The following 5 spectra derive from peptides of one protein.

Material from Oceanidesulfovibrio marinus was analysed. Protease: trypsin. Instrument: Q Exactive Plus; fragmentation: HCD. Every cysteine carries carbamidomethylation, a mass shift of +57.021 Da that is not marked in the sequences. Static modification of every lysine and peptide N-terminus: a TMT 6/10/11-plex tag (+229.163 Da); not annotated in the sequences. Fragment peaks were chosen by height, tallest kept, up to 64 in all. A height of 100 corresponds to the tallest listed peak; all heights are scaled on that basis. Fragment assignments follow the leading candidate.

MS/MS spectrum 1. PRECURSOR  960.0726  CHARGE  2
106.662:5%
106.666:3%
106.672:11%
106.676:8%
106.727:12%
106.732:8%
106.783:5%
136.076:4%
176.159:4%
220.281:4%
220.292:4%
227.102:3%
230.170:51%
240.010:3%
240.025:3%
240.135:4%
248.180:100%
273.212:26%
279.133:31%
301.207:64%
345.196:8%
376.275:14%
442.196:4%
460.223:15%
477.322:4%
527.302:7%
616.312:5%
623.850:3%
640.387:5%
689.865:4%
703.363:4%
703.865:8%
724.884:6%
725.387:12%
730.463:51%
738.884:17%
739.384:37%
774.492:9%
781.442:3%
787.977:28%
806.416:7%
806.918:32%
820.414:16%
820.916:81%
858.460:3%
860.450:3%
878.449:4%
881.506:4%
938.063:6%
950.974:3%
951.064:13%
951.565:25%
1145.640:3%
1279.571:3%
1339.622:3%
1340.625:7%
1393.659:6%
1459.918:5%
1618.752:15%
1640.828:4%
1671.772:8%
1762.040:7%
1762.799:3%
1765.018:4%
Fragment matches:
- 376.28: y(1)
- 477.32: y(2)
- 774.49: y(5)
- 1459.92: y(11)
- 730.46: y(11)(2+)
- 787.98: y(12)(2+)
- 345.20: b(1)
- 460.22: b(2)
- 616.31: b(4)
- 1145.64: b(8)
- 858.46: b(6)-H2O
- 951.06: parent-H2O(2+)
- 951.57: parent-NH3(2+)
- 230.17: tag ion
Candidate: DDGVFILRPTVTK
Confidence: 99%

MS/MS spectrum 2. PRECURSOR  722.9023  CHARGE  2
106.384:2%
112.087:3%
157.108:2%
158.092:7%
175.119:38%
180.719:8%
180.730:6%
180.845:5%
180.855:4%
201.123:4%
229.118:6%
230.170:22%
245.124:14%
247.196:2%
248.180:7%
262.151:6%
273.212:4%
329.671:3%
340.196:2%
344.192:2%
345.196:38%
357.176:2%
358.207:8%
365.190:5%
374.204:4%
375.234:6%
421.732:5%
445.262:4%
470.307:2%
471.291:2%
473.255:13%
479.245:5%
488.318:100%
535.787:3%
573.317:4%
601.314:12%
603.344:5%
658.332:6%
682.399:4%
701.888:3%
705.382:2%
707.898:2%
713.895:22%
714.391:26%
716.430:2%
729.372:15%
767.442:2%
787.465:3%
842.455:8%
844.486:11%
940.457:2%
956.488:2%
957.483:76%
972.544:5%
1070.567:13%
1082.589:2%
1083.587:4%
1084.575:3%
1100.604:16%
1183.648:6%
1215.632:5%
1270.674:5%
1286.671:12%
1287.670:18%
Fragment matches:
- 175.12: y(1)
- 262.15: y(2)
- 375.23: y(3)
- 488.32: y(4)
- 603.34: y(5)
- 716.43: y(6)
- 787.47: y(7)
- 844.49: y(8)
- 972.54: y(9)
- 1100.60: y(10)
- 345.20: b(1)
- 473.26: b(2)
- 601.31: b(3)
- 658.33: b(4)
- 729.37: b(5)
- 842.46: b(6)
- 957.48: b(7)
- 1070.57: b(8)
- 1183.65: b(9)
- 1270.67: b(10)
- 157.11: y(1)-H2O
- 158.09: y(1)-NH3
- 245.12: y(2)-NH3
- 358.21: y(3)-NH3
- 470.31: y(4)-H2O
- 471.29: y(4)-NH3
- 1082.59: y(10)-H2O
- 1083.59: y(10)-NH3
- 940.46: b(7)-NH3
- 445.26: a(2)
- 573.32: a(3)
- 713.90: parent-H2O(2+)
- 714.39: parent-NH3(2+)
- 201.12: int LS
- 229.12: int ID
- 357.18: int GAID
- 112.09: immonium R-NH3
- 230.17: tag ion
Candidate: DQQGAIDILSR
Confidence: 99%

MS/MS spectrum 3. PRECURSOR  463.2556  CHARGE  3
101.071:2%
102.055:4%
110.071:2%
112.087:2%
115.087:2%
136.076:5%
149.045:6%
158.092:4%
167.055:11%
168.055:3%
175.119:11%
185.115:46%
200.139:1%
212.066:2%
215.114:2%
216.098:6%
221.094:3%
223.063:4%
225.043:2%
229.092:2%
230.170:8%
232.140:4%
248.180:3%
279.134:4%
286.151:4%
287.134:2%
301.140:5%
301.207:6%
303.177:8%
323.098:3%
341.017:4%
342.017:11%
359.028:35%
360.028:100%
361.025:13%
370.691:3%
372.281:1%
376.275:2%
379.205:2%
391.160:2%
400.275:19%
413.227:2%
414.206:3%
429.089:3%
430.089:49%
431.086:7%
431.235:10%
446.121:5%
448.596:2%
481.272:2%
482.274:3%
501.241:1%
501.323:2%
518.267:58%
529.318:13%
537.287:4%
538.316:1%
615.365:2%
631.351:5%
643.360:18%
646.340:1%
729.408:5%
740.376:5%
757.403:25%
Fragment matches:
- 175.12: y(1)
- 232.14: y(2)
- 303.18: y(3)
- 431.24: y(4)
- 518.27: y(5)
- 631.35: y(6)
- 301.21: b(1)
- 400.28: b(2)
- 529.32: b(3)
- 643.36: b(4)
- 757.40: b(5)
- 158.09: y(1)-NH3
- 215.11: y(2)-NH3
- 286.15: y(3)-NH3
- 413.23: y(4)-H2O
- 414.21: y(4)-NH3
- 501.24: y(5)-NH3
- 740.38: b(5)-NH3
- 372.28: a(2)
- 501.32: a(3)
- 615.37: a(4)
- 729.41: a(5)
- 287.13: int SQA
- 101.07: immonium Q
- 102.06: immonium E
- 112.09: immonium R-NH3
- 230.17: tag ion
Candidate: AVENNISQAGR
Confidence: 99%

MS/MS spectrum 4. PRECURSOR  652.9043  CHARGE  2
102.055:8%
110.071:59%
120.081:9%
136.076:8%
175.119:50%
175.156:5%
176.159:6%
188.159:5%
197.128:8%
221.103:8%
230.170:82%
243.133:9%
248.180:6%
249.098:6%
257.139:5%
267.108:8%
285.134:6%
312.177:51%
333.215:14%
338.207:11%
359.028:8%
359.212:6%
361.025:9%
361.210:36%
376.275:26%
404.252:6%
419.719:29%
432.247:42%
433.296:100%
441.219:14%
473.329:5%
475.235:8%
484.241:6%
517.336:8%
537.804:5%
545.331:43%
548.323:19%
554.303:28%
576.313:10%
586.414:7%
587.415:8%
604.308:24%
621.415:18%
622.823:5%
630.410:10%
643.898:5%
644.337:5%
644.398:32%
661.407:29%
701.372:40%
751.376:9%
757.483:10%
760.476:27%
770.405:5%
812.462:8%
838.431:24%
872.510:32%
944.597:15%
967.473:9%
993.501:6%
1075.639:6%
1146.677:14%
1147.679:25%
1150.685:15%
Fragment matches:
- 376.28: y(1)
- 433.30: y(2)
- 548.32: y(3)
- 661.41: y(4)
- 760.48: y(5)
- 944.60: y(7)
- 361.21: b(1)
- 432.25: b(2)
- 545.33: b(3)
- 644.40: b(4)
- 757.48: b(5)
- 872.51: b(6)
- 333.22: a(1)
- 404.25: a(2)
- 517.34: a(3)
- 643.90: parent-H2O(2+)
- 230.17: tag ion
Candidate: MAIVLDGK
Confidence: 99%

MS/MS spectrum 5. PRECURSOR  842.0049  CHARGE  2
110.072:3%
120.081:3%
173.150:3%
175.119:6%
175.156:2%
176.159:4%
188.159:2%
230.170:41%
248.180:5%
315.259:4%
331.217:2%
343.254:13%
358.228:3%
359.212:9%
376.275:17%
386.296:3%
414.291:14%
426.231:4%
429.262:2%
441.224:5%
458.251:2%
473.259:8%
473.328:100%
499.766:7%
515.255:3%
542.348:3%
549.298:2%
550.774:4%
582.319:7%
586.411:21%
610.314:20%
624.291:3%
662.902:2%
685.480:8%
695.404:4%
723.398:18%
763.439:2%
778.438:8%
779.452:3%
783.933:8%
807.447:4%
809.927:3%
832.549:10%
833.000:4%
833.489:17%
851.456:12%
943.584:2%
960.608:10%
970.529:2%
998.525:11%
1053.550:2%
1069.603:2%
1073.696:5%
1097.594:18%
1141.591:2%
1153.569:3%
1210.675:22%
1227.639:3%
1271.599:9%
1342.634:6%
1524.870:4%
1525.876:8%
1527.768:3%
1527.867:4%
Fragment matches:
- 376.28: y(1)
- 473.33: y(2)
- 586.41: y(3)
- 685.48: y(4)
- 832.55: y(5)
- 960.61: y(6)
- 1073.70: y(7)
- 662.90: y(9)(2+)
- 359.21: b(1)
- 473.26: b(2)
- 610.31: b(3)
- 723.40: b(4)
- 851.46: b(5)
- 426.23: b(5)(2+)
- 998.53: b(6)
- 499.77: b(6)(2+)
- 1097.59: b(7)
- 549.30: b(7)(2+)
- 1210.68: b(8)
- 943.58: y(6)-NH3
- 331.22: a(1)
- 582.32: a(3)
- 695.40: a(4)
- 970.53: a(6)
- 1069.60: a(7)
- 833.00: parent-H2O(2+)
- 833.49: parent-NH3(2+)
- 110.07: immonium H
- 120.08: immonium F
- 230.17: tag ion
Candidate: ENHLQFVLPK
Confidence: 99%

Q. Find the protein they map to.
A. Protein translocase subunit SecD (secD, A0A6P1ZJF9).

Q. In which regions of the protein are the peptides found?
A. AVENNISQAGR (65-75), DDGVFILRPTVTK (83-95), ENHLQFVLPK (96-105), DQQGAIDILSR (194-204), MAIVLDGK (302-309).

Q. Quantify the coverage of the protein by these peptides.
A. The peptides include 53 of the 534 residues of the protein (10%).